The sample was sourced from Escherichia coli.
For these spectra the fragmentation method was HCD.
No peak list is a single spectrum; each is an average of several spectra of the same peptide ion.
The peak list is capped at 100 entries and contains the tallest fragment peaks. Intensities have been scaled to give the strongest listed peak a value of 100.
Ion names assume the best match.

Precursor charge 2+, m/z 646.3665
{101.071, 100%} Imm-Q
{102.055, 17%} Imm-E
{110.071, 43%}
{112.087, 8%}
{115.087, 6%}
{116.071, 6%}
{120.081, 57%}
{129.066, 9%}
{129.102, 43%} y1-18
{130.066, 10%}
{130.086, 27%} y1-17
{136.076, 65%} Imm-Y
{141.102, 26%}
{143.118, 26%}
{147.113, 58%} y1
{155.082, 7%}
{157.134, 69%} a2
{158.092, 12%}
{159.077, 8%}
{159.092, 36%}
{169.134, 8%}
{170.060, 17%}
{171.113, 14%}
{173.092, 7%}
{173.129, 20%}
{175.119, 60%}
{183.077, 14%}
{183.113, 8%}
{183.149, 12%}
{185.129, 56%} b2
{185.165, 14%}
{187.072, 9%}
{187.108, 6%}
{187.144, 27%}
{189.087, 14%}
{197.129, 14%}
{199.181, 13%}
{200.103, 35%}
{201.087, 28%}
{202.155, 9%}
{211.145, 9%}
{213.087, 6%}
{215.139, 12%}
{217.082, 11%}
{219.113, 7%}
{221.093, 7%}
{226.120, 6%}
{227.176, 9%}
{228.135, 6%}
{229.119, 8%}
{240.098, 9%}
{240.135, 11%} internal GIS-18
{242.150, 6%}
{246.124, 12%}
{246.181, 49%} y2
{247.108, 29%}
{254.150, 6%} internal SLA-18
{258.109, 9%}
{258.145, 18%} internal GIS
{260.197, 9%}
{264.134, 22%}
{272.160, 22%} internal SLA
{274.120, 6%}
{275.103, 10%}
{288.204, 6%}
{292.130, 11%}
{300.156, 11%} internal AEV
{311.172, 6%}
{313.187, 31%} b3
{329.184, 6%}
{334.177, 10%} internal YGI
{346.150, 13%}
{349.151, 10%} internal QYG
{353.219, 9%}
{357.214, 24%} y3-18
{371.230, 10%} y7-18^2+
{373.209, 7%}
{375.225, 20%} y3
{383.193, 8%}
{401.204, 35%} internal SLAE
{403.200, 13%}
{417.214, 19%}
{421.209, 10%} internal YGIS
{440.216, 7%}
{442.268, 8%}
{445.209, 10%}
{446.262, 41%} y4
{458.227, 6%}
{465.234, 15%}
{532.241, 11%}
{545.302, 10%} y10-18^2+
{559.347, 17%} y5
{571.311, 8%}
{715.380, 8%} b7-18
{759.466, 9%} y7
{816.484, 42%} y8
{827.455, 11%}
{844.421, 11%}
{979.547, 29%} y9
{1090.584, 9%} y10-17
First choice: LAQYGISLAEVK - secure, 99%
Molecular formula: C59H98N14O18 | Calculated mass: 1290.7184 Da | Intensity explained: 47% | Bond coverage: 9 of 11 | Species: Escherichia coli